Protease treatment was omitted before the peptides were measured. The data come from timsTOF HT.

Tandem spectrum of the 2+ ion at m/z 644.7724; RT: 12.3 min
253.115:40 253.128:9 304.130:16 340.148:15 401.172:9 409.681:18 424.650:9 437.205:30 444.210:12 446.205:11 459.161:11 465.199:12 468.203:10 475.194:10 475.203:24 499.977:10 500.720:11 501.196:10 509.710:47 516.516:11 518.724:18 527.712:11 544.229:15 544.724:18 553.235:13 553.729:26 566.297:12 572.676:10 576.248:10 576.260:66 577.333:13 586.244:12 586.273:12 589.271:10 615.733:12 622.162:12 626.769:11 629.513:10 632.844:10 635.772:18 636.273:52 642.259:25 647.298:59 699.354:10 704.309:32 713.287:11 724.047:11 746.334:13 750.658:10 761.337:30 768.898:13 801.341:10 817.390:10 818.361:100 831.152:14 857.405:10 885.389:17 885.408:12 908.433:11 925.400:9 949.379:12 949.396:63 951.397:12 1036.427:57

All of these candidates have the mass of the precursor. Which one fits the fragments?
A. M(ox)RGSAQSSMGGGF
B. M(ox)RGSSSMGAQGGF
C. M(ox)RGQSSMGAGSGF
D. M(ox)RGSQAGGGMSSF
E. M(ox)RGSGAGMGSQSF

D, sequence M(ox)RGSQAGGGMSSF.

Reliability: 99%
Matched peaks:
253.115	y2
340.148	y3
401.172	b9-17^2
409.681	b9^2
475.203	b10^2
509.710	b11-18^2
518.724	b11^2
553.235	b12-18^2
553.729	b12-17^2
576.260	b5
635.772	p-18^2
636.273	p-17^2
642.259	y7
647.298	b6
704.309	b7
713.287	y8
761.337	b8
801.341	b9-17
818.361	b9
949.396	b10
1036.427	b11